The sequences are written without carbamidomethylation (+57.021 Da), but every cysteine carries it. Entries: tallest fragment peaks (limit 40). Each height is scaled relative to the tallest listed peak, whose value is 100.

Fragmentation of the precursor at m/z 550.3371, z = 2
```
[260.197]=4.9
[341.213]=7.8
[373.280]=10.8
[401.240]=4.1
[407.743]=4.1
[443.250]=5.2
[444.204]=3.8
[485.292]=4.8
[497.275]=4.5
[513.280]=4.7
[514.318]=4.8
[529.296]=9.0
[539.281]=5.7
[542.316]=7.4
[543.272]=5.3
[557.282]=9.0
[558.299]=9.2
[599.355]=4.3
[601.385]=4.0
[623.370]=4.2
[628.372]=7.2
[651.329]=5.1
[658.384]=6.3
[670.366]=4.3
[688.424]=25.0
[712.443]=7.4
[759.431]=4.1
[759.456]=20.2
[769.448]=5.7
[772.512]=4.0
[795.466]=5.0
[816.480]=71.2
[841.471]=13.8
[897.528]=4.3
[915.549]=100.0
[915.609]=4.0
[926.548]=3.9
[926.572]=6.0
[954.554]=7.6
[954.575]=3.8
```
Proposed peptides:
- AIVGASLDLIK (prob. 99%)
Chemical formula: C50H90N12O15 | Theoretical neutral mass: 1098.6649 Da | Error: -4.7 ppm | Explained intensity: 58% | Cleavages seen: 7 of 10 | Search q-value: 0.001 | Observed mass: 1098.660 Da | Residues the ladder does not order: A1-I2, L7-D8, I10-K11
Annotation:
y9	915.549
y8	816.480
y6	688.424
y7	759.456
y3	373.280
b4	341.213
y2	260.197
y9-H2O	897.528
y5	601.385

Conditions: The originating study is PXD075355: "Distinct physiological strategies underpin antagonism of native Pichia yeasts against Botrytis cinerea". The study covers Pichia kudriavzevii and Pichia kluyveri. Conditions of this sample: material: cells from culture; treatment: mono-culture. The digest was prepared with trypsin. Mass spectrometer used: timsTOF Pro.